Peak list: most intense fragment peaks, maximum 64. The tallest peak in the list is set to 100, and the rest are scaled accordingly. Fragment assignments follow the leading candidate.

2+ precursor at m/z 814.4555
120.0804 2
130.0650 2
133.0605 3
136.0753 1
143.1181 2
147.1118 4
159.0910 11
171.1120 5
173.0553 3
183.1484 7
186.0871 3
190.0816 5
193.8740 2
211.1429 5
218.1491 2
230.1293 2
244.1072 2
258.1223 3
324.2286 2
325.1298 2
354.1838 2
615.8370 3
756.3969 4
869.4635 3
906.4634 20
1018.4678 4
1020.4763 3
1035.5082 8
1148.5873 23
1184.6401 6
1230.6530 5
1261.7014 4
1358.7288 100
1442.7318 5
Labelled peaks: 143.1181 a2 | 147.1118 y1 | 171.1120 b2 | 183.1484 PI-28 internal | 186.0871 NA internal | 211.1429 PI internal | 218.1491 y2 | 324.2286 PII internal | 906.4634 y8 | 1018.4678 y9-17 | 1035.5082 y9 | 1148.5873 y10 | 1358.7288 y12
Top candidate: GLVPIIEPEVNINAK and a sodium ion in place of a proton (+21.982 Da), position not fixed by the fragments
Probability correct: 90%
Organism: Staphylococcus aureus

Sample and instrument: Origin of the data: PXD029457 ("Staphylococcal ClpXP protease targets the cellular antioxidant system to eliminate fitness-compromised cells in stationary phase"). Taxonomy: Staphylococcus aureus. Digestion protease: trypsin. Mass spectrometer used: Orbitrap Fusion Lumos.